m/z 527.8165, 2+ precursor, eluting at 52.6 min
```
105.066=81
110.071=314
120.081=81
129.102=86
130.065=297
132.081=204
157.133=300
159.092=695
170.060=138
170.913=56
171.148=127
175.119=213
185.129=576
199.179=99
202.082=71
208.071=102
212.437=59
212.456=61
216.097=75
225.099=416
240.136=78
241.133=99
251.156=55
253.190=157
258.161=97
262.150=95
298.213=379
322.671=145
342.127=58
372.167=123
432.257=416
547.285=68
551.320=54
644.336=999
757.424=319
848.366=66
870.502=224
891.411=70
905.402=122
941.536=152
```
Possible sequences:
* IAILPDGSLR - near certain
Modifications: none; Elemental formula: C47H83N13O14; Calculated mass: 1053.6182 Da; Error: +0.2 ppm; Intensity explained: 48%; Backbone bonds with an ion: 7 of 9; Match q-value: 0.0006
Annotation:
```
105.066=81 (?)
110.071=314 (?)
120.081=81 (?)
129.102=86 (?)
130.065=297 (?)
132.081=204 (?)
157.133=300 (a2)
159.092=695 (?)
170.060=138 (?)
170.913=56 (?)
171.148=127 (?)
175.119=213 (y1)
185.129=576 (b2)
199.179=99 (?)
202.082=71 (?)
208.071=102 (?)
212.437=59 (?)
212.456=61 (?)
216.097=75 (?)
225.099=416 (?)
240.136=78 (?)
241.133=99 (?)
251.156=55 (?)
253.190=157 (?)
258.161=97 (?)
262.150=95 (?)
298.213=379 (b3)
322.671=145 (y6(2+))
342.127=58 (?)
372.167=123 (?)
432.257=416 (y4)
547.285=68 (y5)
551.320=54 (?)
644.336=999 (y6)
757.424=319 (y7)
848.366=66 (?)
870.502=224 (y8)
891.411=70 (?)
905.402=122 (?)
941.536=152 (y9)
```

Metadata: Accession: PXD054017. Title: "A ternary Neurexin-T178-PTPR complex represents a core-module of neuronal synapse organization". Species in the dataset: Mus musculus and Rattus norvegicus. Sample conditions: genotype: T178B knockdown (shRNA); treatment: affinity purification with anti-PTPRS; method: Q Exactive HF-X, HCD top25. The protease used was trypsin.